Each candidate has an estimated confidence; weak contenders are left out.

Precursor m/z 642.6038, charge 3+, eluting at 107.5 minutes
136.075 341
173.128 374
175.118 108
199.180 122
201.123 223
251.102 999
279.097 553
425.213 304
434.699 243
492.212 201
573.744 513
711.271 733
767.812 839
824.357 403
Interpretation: DYLLC(+57.02)DYN(+0.98)RDGDSYR
Confidence in the match: almost certain
Modifications: carbamidomethylation on C5 and deamidation on N8; Calculated monoisotopic mass: 1924.7898 Da; Error: -0.1 ppm; Explained intensity: 88%; Taxon: Homo sapiens; Residues the ladder does not order: D1-Y2, C5-D6, R9-D12, S13-Y14
Fragment matches:
immonium Y	136.075
y1	175.118
a2	251.102
b2	279.097
y3	425.213
y7(2+)	434.699
y8(2+)	492.212
y9(2+)	573.744
y11(2+)	711.271
y12(2+)	767.812
y13(2+)	824.357

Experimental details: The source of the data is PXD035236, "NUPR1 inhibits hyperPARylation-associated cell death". The sample originates from Homo sapiens. The study identifies proteins that bind the stress protein NUPR1 in pancreatic cancer MiaPaCa-2 cells. Flag- or GFP-tagged NUPR1, or control constructs, were immunoprecipitated with anti-Flag or GFP-Trap beads from cells grown normally or under 24 h glucose starvation. Eluates were analysed by LC-MS/MS. Sample details: strain: MiaPaCa-2; material: cell lysate immunoprecipitate; genotype: GFP-NUPR1 overexpression; treatment: control (complete DMEM); time: 24 h; extract: anti-GFP immunoprecipitation (GFP-Trap). Digestion: trypsin. The peptide ions were fragmented by HCD; the mass spectrometer was Q Exactive Plus.